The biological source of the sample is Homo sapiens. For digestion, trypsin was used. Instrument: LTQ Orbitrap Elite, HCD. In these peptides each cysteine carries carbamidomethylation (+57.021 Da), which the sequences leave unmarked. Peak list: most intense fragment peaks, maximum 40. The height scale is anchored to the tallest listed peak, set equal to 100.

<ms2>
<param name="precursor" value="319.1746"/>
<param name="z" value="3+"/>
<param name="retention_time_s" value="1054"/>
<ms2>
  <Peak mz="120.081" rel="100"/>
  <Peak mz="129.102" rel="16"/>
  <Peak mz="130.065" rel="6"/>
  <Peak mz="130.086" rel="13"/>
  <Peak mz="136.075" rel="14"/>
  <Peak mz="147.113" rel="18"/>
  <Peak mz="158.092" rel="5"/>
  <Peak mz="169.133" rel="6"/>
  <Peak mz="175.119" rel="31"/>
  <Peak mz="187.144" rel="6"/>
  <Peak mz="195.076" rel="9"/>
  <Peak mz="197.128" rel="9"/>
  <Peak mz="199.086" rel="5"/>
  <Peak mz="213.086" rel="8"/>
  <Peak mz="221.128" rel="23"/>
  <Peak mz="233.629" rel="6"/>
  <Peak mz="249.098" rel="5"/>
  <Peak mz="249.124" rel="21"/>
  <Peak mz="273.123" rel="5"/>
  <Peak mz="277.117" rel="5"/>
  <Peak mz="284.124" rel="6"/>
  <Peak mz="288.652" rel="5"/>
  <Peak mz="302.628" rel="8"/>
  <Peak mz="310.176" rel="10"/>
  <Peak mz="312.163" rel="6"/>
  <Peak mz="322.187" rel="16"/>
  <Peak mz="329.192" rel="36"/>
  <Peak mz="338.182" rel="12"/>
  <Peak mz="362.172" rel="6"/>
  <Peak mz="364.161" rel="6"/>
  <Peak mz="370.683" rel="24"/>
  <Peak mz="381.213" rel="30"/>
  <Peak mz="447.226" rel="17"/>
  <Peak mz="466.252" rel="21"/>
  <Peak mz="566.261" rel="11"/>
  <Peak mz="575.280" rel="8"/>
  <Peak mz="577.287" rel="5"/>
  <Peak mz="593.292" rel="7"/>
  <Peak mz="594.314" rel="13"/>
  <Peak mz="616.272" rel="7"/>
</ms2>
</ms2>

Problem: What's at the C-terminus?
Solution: Arginine (R)

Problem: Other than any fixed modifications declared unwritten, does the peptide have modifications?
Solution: No modifications to list.

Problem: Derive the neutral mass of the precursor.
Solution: 954.502 Da, calculated as (m/z − 1.00728) × 3.

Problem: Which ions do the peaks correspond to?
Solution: imm(F) (120.08) | y3 (329.19) | y1 (175.12) | int(TF-CO) (221.13) | int(TF) (249.12) | y4 (466.25) | y5 (594.31) | b2-H2O (197.13) | a2 (187.14) | y4++ (233.63) | y3-NH3 (312.16) | y5-NH3 (577.29) | y1-NH3 (158.09)

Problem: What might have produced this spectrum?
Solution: ITFQHPGR - near certain, 99%

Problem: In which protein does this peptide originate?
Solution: Mediator of RNA polymerase II transcription subunit 1 (MED1, Q15648), residues 396 to 403.

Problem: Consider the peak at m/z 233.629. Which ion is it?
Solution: mz=233.629; ion=y4++; description=the last 4 residues (HPGR), charge 2+

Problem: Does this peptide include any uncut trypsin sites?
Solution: None were missed.